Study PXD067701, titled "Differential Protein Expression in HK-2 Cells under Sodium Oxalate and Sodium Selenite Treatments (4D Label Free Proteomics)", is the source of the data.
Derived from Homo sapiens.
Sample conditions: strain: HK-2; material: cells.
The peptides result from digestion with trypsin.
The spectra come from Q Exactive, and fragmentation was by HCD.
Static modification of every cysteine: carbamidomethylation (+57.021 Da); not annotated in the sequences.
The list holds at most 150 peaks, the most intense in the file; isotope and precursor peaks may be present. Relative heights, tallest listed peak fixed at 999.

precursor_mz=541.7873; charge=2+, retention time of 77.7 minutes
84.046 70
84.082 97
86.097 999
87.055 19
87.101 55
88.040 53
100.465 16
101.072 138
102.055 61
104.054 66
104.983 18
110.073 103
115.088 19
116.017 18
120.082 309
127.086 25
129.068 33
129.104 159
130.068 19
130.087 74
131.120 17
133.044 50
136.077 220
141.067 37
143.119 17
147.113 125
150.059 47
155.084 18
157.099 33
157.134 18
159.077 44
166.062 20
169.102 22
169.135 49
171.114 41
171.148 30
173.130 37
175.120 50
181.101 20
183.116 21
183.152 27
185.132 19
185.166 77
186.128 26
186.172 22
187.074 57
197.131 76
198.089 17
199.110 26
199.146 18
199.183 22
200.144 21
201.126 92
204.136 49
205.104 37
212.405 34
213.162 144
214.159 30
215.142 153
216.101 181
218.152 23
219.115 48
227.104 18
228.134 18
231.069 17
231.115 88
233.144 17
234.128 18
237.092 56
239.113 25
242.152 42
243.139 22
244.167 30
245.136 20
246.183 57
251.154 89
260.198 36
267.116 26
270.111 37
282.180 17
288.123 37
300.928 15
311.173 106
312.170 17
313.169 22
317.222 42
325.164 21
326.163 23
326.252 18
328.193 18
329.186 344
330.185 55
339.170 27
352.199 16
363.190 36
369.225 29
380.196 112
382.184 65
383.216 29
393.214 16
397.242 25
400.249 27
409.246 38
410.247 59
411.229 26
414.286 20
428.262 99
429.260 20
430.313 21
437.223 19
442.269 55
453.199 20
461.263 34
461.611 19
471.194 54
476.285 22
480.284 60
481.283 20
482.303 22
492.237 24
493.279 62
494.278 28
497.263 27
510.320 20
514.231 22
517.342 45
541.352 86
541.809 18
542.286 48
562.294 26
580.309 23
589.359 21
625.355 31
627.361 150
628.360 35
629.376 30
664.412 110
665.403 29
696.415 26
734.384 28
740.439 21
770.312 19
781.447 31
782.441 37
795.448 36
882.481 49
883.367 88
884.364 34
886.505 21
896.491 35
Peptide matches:
1) ADTMFSLLGK (prob. 90%)
Protein match: Thiopurine S-methyltransferase (TPMT, P51580); Taxon: Homo sapiens; Observed mass: 1081.560 Da; Termini: one end was not made by the enzyme
Fragment annotation: 147.113 y(1), 204.136 y(2), 317.222 y(3), 430.313 y(4), 517.342 y(5), 664.412 y(6), 795.448 y(7), 896.491 y(8), 187.074 b(2), 288.123 b(3), 129.104 y(1)-18, 130.087 y(1)-17, 186.128 y(2)-18, 497.263 y(9)-18^2, 270.111 b(3)-18, 159.077 a(2), 84.082 immonium K-17, 86.097 immonium L/I, 88.040 immonium D, 104.054 immonium M, 120.082 immonium F, 87.101 immonium L/I+i